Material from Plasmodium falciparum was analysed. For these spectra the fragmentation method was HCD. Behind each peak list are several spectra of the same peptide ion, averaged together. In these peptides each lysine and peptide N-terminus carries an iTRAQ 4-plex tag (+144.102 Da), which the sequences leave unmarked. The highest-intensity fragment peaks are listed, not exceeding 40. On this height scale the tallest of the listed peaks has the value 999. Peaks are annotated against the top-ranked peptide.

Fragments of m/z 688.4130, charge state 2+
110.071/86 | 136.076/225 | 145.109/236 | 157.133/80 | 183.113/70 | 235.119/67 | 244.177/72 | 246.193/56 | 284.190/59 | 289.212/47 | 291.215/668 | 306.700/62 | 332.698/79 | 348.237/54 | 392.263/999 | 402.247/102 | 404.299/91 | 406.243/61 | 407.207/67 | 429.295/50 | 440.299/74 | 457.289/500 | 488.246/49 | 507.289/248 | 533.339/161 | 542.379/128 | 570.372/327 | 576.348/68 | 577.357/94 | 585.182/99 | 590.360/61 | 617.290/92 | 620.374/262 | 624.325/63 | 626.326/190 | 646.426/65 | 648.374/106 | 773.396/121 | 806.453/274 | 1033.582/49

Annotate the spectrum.
y1 +K 291.22
y2 +T 392.26
y3 +D 507.29
y4 +L 620.37
y5 +W 806.45
y7 +NI 1033.58
b1 +V 244.18
b3 +VN 457.29
b4 +I 570.37
a3 429.30
a4 542.38
whole tag 145.11

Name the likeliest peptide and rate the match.
VVNIWLDTK
Confidence in the match: near certain

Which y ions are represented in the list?
y1, y2, y3, y4, y5 and y7.

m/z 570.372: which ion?
The signal at m/z 570.372 is annotated b4: the first 4 residues (VVNI), charge 1+.